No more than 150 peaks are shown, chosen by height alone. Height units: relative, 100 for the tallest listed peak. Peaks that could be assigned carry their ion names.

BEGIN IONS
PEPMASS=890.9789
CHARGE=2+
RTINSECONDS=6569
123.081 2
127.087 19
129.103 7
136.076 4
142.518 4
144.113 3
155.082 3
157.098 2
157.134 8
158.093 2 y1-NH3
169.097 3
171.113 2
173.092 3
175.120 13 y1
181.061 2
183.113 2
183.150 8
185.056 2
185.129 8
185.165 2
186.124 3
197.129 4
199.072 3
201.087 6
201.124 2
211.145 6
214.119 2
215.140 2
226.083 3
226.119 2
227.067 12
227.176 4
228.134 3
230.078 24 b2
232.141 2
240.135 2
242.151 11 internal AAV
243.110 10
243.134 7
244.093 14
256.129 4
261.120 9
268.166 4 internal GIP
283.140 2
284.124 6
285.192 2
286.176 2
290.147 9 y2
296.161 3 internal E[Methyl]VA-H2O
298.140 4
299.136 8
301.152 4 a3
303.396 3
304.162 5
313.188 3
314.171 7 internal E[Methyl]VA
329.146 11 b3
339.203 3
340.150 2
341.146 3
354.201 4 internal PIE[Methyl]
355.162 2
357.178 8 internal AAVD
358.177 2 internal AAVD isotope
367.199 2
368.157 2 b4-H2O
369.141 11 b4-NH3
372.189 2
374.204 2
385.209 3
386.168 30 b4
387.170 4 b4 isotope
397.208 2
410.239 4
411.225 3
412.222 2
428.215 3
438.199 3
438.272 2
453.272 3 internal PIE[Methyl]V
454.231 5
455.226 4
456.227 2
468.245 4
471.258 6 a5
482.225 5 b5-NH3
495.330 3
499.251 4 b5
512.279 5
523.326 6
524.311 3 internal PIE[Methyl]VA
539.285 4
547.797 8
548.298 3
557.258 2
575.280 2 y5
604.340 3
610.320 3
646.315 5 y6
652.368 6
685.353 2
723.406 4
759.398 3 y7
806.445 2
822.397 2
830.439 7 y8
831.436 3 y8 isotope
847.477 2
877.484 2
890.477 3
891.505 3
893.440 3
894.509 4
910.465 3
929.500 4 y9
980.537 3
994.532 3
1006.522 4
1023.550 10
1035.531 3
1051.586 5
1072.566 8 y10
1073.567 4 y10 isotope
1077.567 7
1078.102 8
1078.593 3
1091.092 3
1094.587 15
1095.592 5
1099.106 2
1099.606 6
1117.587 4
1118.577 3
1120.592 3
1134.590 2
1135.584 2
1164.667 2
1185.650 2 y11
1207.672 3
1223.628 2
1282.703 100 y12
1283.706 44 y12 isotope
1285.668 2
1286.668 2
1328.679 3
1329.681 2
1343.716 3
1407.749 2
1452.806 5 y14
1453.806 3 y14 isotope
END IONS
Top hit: DNVGIPIE[Methyl]VAIAAVDDR - fairly high
Mods: methylation on E8; Elemental formula: C77H129N21O27; Matched intensity: 44%; Cleavages seen: 13 of 16; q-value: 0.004; Precursor neutral mass: 1779.943 Da; Stretches of unproven order: D1-N2, A13-D15

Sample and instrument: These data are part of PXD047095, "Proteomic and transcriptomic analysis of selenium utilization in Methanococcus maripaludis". The sample was prepared from Methanococcus maripaludis. Recorded for this sample: strain: JJ (DSM 2067); genome: CP026606; material: cells; medium: McSe medium. The protease here was trypsin. Recorded with HCD fragmentation (instrument: Q Exactive).